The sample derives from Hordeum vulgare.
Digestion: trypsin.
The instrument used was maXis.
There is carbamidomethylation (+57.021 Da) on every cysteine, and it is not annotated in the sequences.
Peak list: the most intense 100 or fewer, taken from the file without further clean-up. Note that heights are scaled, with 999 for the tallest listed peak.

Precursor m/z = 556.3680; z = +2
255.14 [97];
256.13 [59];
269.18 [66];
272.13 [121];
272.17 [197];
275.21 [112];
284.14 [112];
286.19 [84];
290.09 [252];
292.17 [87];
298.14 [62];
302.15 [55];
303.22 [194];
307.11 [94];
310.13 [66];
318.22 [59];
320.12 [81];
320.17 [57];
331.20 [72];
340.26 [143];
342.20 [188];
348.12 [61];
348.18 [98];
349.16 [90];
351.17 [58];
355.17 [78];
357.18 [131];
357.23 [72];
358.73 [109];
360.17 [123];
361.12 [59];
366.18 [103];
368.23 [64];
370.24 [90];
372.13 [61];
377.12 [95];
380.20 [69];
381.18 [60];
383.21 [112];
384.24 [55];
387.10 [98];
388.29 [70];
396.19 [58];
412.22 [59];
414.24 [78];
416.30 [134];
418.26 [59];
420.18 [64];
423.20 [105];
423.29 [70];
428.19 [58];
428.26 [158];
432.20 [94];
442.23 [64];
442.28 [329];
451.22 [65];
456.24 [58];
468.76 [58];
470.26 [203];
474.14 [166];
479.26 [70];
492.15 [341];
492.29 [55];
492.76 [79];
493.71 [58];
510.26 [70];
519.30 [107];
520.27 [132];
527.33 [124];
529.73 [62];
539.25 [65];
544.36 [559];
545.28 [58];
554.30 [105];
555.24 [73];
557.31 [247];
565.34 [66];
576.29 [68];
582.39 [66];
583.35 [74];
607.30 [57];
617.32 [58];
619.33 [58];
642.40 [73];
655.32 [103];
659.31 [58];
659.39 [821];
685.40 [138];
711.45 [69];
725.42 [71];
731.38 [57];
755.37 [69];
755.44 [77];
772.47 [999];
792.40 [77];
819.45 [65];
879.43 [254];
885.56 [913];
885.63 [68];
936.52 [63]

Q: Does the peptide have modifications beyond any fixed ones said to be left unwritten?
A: Modifications to report: none.

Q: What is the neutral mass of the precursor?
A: In daltons, 1110.721, from (m/z − 1.00728) × 2.

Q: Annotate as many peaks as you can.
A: 286.19 -> y2-NH3, 303.22 -> y2, 340.26 -> b3, 357.18 -> int. LDQ, 370.24 -> int. QIK, 416.30 -> y3, 470.26 -> int. ILDQ, 527.33 -> y4-NH3, 544.36 -> y4, 659.39 -> y5, 755.44 -> y6-NH3, 772.47 -> y6, 885.56 -> y7

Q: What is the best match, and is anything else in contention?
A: LIILDQIKR
P(correct): 0.99
Alternatives: nothing close

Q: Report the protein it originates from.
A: Predicted protein (LOC123442535, F2CYA1), residues 243 to 251.

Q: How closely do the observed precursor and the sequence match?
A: With a calculated m/z of 556.3635, the error comes to +8.1 ppm.

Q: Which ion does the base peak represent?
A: Ion: y6. m/z: 772.47. Corresponds to the last 6 residues (LDQIKR), charge 1+.